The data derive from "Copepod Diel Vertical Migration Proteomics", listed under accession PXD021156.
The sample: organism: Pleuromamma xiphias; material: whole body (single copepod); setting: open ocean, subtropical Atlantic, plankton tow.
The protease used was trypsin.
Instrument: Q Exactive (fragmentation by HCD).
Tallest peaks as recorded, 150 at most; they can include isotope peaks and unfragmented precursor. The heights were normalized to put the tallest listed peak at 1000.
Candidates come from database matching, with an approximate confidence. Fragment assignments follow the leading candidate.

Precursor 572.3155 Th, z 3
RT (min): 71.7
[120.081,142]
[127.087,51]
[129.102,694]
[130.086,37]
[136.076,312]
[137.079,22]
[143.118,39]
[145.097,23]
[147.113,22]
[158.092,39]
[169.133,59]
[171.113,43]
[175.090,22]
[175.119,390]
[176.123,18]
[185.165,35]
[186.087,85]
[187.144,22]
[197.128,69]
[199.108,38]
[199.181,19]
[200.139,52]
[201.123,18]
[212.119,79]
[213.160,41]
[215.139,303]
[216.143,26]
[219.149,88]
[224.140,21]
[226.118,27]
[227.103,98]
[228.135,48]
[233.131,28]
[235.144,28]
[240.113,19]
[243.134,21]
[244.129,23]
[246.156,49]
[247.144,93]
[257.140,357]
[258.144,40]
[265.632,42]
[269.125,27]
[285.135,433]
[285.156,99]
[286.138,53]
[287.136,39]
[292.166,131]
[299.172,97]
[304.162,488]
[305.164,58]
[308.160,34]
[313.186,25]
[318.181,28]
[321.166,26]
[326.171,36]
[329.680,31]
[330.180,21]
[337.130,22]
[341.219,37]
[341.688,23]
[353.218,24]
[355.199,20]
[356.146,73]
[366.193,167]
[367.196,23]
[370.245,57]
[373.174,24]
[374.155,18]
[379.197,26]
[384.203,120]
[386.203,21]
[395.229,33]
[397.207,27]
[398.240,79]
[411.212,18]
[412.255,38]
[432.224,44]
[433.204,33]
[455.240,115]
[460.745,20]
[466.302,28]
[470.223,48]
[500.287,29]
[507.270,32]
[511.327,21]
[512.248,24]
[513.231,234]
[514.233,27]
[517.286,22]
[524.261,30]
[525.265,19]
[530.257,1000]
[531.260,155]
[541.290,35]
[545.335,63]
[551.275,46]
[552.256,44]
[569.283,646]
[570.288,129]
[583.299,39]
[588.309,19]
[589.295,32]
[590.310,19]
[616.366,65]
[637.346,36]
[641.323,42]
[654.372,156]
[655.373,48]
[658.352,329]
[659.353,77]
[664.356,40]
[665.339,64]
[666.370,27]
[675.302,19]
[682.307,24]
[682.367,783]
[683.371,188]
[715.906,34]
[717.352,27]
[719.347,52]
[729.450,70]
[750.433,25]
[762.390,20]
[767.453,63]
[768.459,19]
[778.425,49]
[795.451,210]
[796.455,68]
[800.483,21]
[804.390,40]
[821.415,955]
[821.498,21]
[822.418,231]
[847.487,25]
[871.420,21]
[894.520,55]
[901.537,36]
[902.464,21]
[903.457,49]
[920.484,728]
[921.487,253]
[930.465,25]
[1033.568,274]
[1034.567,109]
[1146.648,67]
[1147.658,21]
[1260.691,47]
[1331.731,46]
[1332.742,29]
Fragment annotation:
ion	m/z
y1 +R	175.119
y2 +E	304.162
y3 +E	433.204
y4 +P	530.257
y4++	265.632
y5 +K	658.352
y5++	329.680
y6 +Y	821.415
y6++	411.212
y7 +V	920.484
y7++	460.745
y8 +L	1033.568
y8++	517.286
y9 +L	1146.648
y10 +N	1260.691
y11 +A	1331.731
y11++	666.370
y12++ +V	715.906
b2 +HF	285.135
b3 +V	384.203
b4 +A	455.240
b5 +N	569.283
b6 +L	682.367
b6++	341.688
b7 +L	795.451
b8 +V	894.520
y1-NH3	158.092
y2-NH3	287.136
y4-H2O	512.248
y4-NH3	513.231
y5-NH3	641.323
y5-NH3++	321.166
y6-NH3	804.390
y7-NH3	903.457
b3-H2O	366.193
b5-H2O	551.275
b5-NH3	552.256
b6-H2O	664.356
b6-NH3	665.339
b7-NH3	778.425
a2	257.140
a5	541.290
a6	654.372
a7	767.453
int(VA-CO)	143.118
int(VA)	171.113
int(LV-CO)	185.165
int(AN)	186.087
int(PE-CO)	199.108
int(NL-CO)	200.139
int(LV)	213.160
int(FV-CO)	219.149
int(PE)	227.103
int(NL)	228.135
int(FV)	247.144
int(VAN)	285.156
int(YK)	292.166
int(ANL)	299.172
int(FVA)	318.181
int(NLL)	341.219
int(KPE)	355.199
int(PEE)	356.146
int(VANL)	398.240
int(ANLL)	412.255
int(FVAN)	432.224
imm F	120.081
imm Y	136.076
imm Y 13C	137.079
y1 13C	176.123
a2 13C	258.144
b2 13C	286.138
y2 13C	305.164
y5++ 13C	330.180
b3-H2O 13C	367.196
y4-NH3 13C	514.233
y4 13C	531.260
b5 13C	570.288
a6 13C	655.373
y5 13C	659.353
b6 13C	683.371
a7 13C	768.459
b7 13C	796.455
y6 13C	822.418
y7 13C	921.487
y8 13C	1034.567
y9 13C	1147.658
y11 13C	1332.742
Call: HFVANLLVYKPEER, probability 99%
Explained intensity: 80%
Backbone bonds with an ion: 12 of 13